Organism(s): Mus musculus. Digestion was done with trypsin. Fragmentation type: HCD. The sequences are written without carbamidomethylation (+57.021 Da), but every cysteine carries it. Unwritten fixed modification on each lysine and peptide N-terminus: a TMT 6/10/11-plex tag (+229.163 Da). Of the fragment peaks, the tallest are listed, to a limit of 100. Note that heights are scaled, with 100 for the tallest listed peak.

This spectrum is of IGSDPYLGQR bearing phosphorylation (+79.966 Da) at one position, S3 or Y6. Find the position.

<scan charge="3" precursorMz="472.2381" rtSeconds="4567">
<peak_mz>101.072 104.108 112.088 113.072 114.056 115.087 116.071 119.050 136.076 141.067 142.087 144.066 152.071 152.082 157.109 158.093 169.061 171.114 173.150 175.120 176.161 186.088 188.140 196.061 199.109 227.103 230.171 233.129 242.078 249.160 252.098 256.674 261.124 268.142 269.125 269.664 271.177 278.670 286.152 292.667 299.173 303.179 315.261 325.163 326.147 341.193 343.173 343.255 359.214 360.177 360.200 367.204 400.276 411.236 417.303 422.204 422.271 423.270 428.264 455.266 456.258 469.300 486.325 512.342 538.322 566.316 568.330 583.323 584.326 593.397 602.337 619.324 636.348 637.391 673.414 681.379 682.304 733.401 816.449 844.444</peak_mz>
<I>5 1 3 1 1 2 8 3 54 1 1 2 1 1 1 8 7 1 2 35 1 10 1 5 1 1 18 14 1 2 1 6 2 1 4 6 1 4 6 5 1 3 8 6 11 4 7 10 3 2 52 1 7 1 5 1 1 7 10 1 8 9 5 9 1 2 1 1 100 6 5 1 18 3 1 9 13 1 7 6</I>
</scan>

The site that agrees with y_5 at 636.348, b_4 at 682.304 and y_6 at 733.401 is S3 and not Y6. S3 bears the modification, and the peptide is IGS[Phospho]DPYLGQR.

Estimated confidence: 0.99
Explained peaks: y_1 175.12; y_2 303.18; y_3 360.20; y_5 636.35; y_6 733.40; y_6 2+ 367.20; b_1 343.26; b_2 400.28; b_4 682.30; y_1-H2O 157.11; y_1-NH3 158.09; y_2-NH3 286.15; y_3-NH3 343.17; y_4-NH3 456.26; y_5-NH3 619.32; b_3-H3PO4 469.30; b_4-H3PO4 584.33; b_5-H3PO4 681.38; b_6-H3PO4 844.44; a_1 315.26; int. LG 171.11; int. GQ 186.09; int. PY-CO 233.13; int. PY 261.12; int. LGQ 299.17; imm. Q 101.07; imm. R-NH3 112.09; imm. Y 136.08; tag ion 230.17